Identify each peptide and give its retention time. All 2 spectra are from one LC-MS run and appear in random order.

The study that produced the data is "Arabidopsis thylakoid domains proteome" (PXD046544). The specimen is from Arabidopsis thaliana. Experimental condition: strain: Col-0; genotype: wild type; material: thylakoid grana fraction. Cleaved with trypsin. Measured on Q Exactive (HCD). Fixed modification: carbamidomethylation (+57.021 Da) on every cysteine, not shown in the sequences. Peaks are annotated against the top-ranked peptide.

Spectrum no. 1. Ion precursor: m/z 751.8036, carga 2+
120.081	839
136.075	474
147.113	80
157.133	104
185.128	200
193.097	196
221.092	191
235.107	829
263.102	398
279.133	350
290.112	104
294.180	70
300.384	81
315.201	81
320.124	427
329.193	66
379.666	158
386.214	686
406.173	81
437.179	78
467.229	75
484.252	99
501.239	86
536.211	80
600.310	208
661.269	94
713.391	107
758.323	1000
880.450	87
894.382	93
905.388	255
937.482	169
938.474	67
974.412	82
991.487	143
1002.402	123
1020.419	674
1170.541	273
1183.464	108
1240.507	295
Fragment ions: {"y3": 329.193, "y4": 386.214, "y5": 501.239, "y6": 661.269, "y7": 758.323, "y7^2": 379.666, "y8": 905.388, "y9": 1020.419, "y11": 1240.507, "b2": 263.102, "b3": 320.124, "y9-18": 1002.402, "a2": 235.107, "GY-28 internal": 193.097, "GY internal": 221.092, "imm F": 120.081, "imm Y": 136.075}
Shortlist: {"DFGYS(fo)FPCDGPGR": 0.90}
Eluted at 34.9 min

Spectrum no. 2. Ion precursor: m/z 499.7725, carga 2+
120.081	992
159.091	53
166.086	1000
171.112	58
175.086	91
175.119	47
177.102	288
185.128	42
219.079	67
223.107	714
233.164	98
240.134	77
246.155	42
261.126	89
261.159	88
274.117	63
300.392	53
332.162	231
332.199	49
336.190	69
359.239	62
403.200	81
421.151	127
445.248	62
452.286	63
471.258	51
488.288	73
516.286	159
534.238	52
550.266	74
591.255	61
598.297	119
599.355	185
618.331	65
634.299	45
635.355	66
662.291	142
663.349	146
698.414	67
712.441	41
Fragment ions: {"y1": 166.086, "y2": 223.107, "y3": 336.190, "b2": 185.128, "b3": 332.162, "b4": 445.248, "b5": 516.286, "b6": 663.349, "b5-64": 452.286, "b6-64": 599.355, "b7-64": 712.441, "a5": 488.288, "a6": 635.355, "LG internal": 171.112, "AM(ox) internal": 219.079, "FL-28 internal": 233.164, "M(ox)L internal": 261.126, "FL internal": 261.159, "LAF internal": 332.199, "AM(ox)LA internal": 403.200, "imm F": 120.081}
Shortlist: {"LAM(ox)LAFLGF": 0.99}
Eluted at 58.5 min